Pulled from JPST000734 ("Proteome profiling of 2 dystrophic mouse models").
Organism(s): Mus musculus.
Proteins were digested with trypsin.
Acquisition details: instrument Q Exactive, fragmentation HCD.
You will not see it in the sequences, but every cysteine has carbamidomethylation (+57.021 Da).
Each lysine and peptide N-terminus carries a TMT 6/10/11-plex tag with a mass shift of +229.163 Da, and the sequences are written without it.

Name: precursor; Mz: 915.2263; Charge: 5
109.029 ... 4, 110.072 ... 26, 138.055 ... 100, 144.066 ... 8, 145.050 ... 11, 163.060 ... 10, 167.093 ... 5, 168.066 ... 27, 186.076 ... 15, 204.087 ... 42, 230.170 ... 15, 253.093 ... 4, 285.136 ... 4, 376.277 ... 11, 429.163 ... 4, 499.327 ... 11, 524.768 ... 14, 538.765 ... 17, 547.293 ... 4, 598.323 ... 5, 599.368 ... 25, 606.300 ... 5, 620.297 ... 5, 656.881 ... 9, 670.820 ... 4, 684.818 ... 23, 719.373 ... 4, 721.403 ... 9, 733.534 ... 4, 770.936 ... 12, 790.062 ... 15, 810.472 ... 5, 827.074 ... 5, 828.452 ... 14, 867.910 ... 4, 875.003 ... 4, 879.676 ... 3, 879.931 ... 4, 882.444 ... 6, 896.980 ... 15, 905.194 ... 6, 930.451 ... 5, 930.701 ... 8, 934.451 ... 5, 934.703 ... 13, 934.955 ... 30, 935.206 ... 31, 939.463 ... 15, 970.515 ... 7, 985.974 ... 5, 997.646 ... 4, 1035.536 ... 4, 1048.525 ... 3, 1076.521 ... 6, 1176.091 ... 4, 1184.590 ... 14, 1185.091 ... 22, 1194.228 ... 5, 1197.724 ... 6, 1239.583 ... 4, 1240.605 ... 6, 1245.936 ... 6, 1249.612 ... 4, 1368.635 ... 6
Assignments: y1 +K at 376.28, y2 +K at 733.53, y4 +TY at 997.65, y4++ at 499.33, y6 +AE at 1197.72, y6++ at 599.37, y7++ +D at 656.88, y8++ +E at 721.40, y9++ +V at 770.94, y10++ +D at 828.45, y11++ +H at 896.98, y11+++ at 598.32, y12++ +F at 970.52, oxonium HexNAc fragment at 138.06, oxonium HexNAc fragment at 144.07, oxonium HexNAc-2H2O at 168.07, oxonium HexNAc-H2O at 186.08, oxonium HexNAc at 204.09, Y0++++ at 879.93, Y1++++ at 930.70, Y1+++ at 1240.61, int(HD) at 253.09, int(FH) at 285.14, immonium H at 110.07, whole tag at 230.17
Leading candidate: N(+1054.37)ATYGHYEPGEEFHDVEDAETYKK with an M+1 precursor (confidence 90%)
Mods: an N-glycan of composition HexNAc2Hex4 on N1
Formula: C189[13C]12H299N36[15N]3O81
Share of listed intensity explained: 53%
Species: Mus musculus
Order not fixed by the main ion series: N1-E12, A19-E20, T21-Y22